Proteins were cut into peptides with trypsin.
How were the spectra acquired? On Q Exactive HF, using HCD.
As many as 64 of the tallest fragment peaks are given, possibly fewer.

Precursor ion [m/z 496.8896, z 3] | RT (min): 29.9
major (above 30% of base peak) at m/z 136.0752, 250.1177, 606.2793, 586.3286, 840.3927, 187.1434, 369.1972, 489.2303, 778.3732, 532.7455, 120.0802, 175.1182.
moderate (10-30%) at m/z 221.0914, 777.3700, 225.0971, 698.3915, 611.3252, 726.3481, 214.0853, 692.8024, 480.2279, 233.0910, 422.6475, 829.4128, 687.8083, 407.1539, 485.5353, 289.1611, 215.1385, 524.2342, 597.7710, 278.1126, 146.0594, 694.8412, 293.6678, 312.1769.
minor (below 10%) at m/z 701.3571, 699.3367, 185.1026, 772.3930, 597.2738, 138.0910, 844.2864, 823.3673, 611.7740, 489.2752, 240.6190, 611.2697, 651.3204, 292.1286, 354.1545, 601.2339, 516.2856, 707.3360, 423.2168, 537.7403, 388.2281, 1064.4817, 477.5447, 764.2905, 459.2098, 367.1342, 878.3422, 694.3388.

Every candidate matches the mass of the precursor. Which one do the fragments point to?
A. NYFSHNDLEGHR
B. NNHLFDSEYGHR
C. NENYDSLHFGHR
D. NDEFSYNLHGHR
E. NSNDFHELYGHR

It is A, NYFSHNDLEGHR. The b and y ions that match come to 14 for A, 5 for B, 5 for C, 5 for D and 5 for E.

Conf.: 99%
Fragment matches:
* 136.08 = imm Y
* 250.12 = a2
* 606.28 = y10^2
* 840.39 = y7
* 369.20 = y3
* 489.23 = y8^2
* 532.75 = y9^2
* 120.08 = imm F
* 175.12 = y1
* 225.10 = int SH
* 611.33 = y5
* 726.35 = y6
* 480.23 = y4-H2O
* 687.81 = y11^2
* 524.23 = y9-NH3^2
* 597.77 = y10-NH3^2
* 278.11 = b2
* 312.18 = y2
* 185.10 = y3^2
* 597.27 = y10-H2O^2
* 823.37 = y7-NH3
* 240.62 = y4-H2O^2
* 1064.48 = y9
* 367.13 = int HND
* 878.34 = b7